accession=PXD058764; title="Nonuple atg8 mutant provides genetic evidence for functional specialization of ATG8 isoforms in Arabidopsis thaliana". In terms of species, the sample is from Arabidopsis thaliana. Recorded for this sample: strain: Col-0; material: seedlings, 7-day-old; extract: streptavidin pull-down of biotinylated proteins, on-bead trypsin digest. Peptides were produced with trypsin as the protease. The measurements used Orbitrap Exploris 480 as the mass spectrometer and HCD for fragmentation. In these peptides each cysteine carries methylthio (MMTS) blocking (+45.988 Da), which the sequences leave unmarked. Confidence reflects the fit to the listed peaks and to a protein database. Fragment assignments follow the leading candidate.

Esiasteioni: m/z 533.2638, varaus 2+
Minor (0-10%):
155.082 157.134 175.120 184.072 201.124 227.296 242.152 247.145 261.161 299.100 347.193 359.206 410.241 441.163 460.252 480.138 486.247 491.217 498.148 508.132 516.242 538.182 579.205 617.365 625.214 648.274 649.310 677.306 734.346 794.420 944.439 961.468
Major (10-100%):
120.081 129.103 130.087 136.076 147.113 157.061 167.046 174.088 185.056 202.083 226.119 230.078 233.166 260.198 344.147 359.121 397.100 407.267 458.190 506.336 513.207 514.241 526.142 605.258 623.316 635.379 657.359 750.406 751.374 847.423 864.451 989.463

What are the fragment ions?
147.113: y1
260.198: y2
407.267: y3
506.336: y4
635.379: y5
750.406: y6
864.451: y7
202.083: b2
129.103: y1-H2O
130.087: y1-NH3
617.365: y5-H2O
847.423: y7-NH3
961.468: y8-NH3
184.072: b2-H2O
185.056: b2-NH3
299.100: b3-NH3
174.088: a2
230.078: int. ND
233.166: int. FI-CO
247.145: int. VF
261.161: int. FI
344.147: int. DEV
359.121: int. NDE
458.190: int. NDEV
491.217: int. DEVF
120.081: Imm-F

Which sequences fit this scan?
- SNNDEVFIK [almost certain, 99%]

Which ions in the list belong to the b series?
b2.